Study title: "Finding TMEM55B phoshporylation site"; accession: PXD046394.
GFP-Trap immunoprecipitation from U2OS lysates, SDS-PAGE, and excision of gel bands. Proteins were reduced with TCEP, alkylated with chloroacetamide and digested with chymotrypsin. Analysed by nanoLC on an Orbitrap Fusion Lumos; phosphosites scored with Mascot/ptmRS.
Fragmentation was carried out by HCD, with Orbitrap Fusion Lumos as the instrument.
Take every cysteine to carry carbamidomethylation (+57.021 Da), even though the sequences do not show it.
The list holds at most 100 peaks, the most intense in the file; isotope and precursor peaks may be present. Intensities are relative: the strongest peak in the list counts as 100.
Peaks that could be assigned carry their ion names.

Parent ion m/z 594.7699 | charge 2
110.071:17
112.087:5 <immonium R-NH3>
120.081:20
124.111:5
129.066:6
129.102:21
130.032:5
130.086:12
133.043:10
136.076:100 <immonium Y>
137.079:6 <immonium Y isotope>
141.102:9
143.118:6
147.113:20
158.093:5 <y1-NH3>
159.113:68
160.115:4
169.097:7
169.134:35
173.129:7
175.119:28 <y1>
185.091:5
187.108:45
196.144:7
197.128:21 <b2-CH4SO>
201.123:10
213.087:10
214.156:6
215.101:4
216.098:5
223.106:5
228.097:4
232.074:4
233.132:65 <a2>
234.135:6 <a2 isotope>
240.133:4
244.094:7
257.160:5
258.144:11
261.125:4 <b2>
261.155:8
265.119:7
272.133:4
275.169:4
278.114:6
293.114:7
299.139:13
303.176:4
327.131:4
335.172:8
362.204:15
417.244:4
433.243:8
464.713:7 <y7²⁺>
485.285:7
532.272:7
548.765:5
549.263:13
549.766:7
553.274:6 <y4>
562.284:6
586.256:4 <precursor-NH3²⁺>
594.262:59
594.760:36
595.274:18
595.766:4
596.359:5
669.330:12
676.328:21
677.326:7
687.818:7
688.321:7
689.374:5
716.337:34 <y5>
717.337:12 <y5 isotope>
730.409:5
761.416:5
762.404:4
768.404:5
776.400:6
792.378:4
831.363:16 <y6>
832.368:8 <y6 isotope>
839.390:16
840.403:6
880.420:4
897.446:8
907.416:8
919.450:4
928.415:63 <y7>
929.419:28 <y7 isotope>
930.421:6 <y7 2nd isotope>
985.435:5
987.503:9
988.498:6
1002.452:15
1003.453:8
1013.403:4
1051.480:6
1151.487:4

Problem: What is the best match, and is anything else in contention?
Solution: M[Oxidation]LPDYYNTR (0.99)

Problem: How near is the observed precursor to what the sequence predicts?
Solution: Referenced to the computed m/z of 594.7713, the error is -2.4 ppm.